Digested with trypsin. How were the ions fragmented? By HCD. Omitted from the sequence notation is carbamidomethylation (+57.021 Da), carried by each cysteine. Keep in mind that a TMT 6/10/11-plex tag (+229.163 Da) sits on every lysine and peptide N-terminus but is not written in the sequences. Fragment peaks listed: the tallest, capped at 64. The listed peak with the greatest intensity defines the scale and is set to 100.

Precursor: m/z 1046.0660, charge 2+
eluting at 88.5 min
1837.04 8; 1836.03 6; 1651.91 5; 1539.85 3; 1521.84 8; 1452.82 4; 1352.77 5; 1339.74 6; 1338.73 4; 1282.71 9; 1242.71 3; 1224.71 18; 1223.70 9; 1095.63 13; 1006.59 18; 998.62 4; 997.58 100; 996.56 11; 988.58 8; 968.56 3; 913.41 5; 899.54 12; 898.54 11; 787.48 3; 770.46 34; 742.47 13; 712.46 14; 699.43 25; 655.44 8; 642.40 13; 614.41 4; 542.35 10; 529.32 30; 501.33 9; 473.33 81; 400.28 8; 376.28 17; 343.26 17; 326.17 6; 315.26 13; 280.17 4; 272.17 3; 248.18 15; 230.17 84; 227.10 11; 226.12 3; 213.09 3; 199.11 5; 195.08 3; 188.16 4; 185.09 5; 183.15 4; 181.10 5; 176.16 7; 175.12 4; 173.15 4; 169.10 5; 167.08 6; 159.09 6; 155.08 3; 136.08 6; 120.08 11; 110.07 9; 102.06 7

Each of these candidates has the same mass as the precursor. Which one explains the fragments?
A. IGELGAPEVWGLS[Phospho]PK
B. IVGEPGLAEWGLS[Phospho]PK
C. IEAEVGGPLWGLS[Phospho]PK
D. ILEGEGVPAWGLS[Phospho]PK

The answer is A.

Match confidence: 90%
Annotated peaks: 102.06 is immonium E, 159.09 is immonium W, 169.10 is internal AP, 199.11 is internal PE-CO, 226.12 is internal GAP, 227.10 is internal PE, 230.17 is cleaved tag, 315.26 is a1, 326.17 is internal PEV, 343.26 is b1, 376.28 is y1, 400.28 is b2, 473.33 is y2, 501.33 is a3, 529.32 is b3, 542.35 is y3-H3PO4, 614.41 is a4, 642.40 is b4, 655.44 is y4-H3PO4, 699.43 is b5, 712.46 is y5-H3PO4, 742.47 is a6, 770.46 is b6, 898.54 is y6-H3PO4, 899.54 is y6-H3PO4 iso1, 968.56 is a8, 996.56 is b8, 1095.63 is b9, 1223.70 is y9-H3PO4, 1338.73 is b11, 1339.74 is b11 iso1